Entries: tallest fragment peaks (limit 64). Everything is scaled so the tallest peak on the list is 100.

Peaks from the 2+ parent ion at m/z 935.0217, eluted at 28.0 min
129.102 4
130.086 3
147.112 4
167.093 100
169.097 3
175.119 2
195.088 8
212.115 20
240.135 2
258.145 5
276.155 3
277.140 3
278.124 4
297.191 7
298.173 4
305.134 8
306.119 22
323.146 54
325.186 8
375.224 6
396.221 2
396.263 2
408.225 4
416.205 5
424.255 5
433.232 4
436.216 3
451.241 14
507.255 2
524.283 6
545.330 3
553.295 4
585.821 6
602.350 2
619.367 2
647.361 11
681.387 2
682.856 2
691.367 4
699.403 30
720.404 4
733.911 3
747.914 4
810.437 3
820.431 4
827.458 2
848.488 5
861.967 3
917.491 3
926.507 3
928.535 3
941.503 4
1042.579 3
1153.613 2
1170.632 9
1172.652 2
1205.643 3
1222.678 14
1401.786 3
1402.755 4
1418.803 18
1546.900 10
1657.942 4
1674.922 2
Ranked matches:
1) H[+57.0215]QKPVPALNQPGGIVEK	tentative
2) [+57.0215]-HQKPVPALNQPGGIVEK	speculative
Organism: Escherichia coli
Matched peaks (best match): 147.112 (y1+), 276.155 (y2+), 375.224 (y3+), 545.330 (y5+), 602.350 (y6+), 699.403 (y7+), 827.458 (y8+), 941.503 (y9+), 1222.678 (y12+), 1418.803 (y14+), 1546.900 (y15+), 323.146 (b2+), 451.241 (b3+), 647.361 (b5+), 928.535 (b8+), 1042.579 (b9+), 1170.632 (b10+), 585.821 (b10++), 691.367 (b13++), 747.914 (b14++), 861.967 (b16++), 129.102 (y1-H2O+), 130.086 (y1-NH3+), 258.145 (y2-H2O+), 681.387 (y7-H2O+), 810.437 (y8-NH3+), 1205.643 (y12-NH3+), 305.134 (b2-H2O+), 306.119 (b2-NH3+), 433.232 (b3-H2O+), 1153.613 (b10-NH3+), 682.856 (b13-NH3++), 167.093 (a1+), 619.367 (a5+), 926.507 (precursor-NH3++), 169.097 (internal PA), 325.186 (internal PGGI), 396.221 (internal PALN), 424.255 (internal PGGIV), 524.283 (internal PALNQ), 553.295 (internal PGGIVE)

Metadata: The analysed material came from Escherichia coli. The protease here was trypsin. Instrument used: Q Exactive. Fragmentation used: HCD.